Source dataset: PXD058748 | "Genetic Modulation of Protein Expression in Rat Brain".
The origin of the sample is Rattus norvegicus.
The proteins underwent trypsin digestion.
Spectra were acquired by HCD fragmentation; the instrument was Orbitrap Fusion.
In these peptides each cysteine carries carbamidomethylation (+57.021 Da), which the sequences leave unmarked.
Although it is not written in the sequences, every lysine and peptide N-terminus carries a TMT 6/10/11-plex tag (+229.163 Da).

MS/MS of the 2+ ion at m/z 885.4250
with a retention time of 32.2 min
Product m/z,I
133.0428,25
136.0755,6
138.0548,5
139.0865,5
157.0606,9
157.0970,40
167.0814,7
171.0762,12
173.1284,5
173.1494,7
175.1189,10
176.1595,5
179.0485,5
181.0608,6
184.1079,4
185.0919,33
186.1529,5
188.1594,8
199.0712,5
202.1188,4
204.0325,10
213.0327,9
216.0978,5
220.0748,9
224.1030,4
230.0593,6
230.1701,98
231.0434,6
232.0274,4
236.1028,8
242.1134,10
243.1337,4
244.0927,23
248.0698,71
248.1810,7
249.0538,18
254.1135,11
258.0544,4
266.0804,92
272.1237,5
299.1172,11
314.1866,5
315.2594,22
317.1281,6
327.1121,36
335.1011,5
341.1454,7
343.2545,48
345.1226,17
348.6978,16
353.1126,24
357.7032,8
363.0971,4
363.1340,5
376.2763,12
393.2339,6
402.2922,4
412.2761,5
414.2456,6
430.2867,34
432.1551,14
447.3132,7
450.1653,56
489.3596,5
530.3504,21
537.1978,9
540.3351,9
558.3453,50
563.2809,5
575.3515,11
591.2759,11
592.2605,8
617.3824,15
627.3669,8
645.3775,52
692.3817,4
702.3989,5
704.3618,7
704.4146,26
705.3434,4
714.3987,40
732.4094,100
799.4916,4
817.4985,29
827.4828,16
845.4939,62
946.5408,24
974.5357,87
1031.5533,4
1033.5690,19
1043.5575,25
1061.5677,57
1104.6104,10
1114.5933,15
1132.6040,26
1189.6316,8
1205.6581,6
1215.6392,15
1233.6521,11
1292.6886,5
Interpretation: LSQSSLESATSPSCS, 0.99
Modifications: only the fixed ones | Chemical formula: C68[13C]4H121N18[15N]O30S | Precursor error: +0.1 ppm | Share of listed intensity explained: 78% | Cleavages seen: 13 of 14 | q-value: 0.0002 | From protein: Regulating synaptic membrane exocytosis protein 3 (Rims3, Q9JIR3) | Position in protein: 293-307 | Neutral mass: 1768.835 Da
Peak labels: y2 at 266.0804, y3 at 353.1126, y4 at 450.1653, y5 at 537.1978, b1 at 343.2545, b2 at 430.2867, b3 at 558.3453, b4 at 645.3775, b5 at 732.4094, b6 at 845.4939, b7 at 974.5357, b8 at 1061.5677, b9 at 1132.6040, b10 at 1233.6521, y2-H2O at 248.0698, y3-H2O at 335.1011, y4-H2O at 432.1551, b2-H2O at 412.2761, b3-H2O at 540.3351, b4-H2O at 627.3669, b5-H2O at 714.3987, b6-H2O at 827.4828, b8-H2O at 1043.5575, b9-H2O at 1114.5933, b10-H2O at 1215.6392, a1 at 315.2594, a2 at 402.2922, a3 at 530.3504, a4 at 617.3824, a5 at 704.4146, a6 at 817.4985, a7 at 946.5408, a8 at 1033.5690, a9 at 1104.6104, a10 at 1205.6581, int. SP-CO at 157.0970, int. SP-H2O at 167.0814, int. SP at 185.0919, int. SQ at 216.0978, int. LE at 243.1337, int. SPS-H2O at 254.1135, int. SPS at 272.1237, int. PSC-H2O at 327.1121, int. PSC at 345.1226, immonium C(cam) at 133.0428, whole tag at 230.1701